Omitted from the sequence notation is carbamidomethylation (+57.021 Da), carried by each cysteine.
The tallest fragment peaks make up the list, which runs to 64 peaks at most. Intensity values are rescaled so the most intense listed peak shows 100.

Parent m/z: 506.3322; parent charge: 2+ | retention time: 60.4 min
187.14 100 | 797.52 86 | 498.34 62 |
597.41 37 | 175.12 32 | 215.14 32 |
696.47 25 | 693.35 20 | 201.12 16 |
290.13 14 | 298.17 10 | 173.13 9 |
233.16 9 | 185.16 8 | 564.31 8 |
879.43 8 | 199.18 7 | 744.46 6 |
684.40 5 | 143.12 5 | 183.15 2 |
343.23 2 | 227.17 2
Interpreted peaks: 173.13: internal TV-CO, 175.12: y1, 187.14: a2, 199.18: internal IL-CO, 201.12: internal TV, 215.14: b2, 227.17: internal IL, 298.17: b3-H2O, 498.34: y4, 597.41: y5, 696.47: y6, 797.52: y7
Rank 1: TLTVVPILR, 99%
Molecular formula: C47H86N12O12 | Calculated mass: 1010.6488 Da | Matched intensity: 83% | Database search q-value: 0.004 | Measured neutral mass: 1010.650 Da | Residues the ladder does not order: T1-L2, P6-L8

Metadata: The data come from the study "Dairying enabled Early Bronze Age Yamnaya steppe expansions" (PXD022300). Conditions of this sample: organism: Homo sapiens; material: dental calculus (ancient). Protein cleavage by trypsin. MS instrument: Q Exactive HF.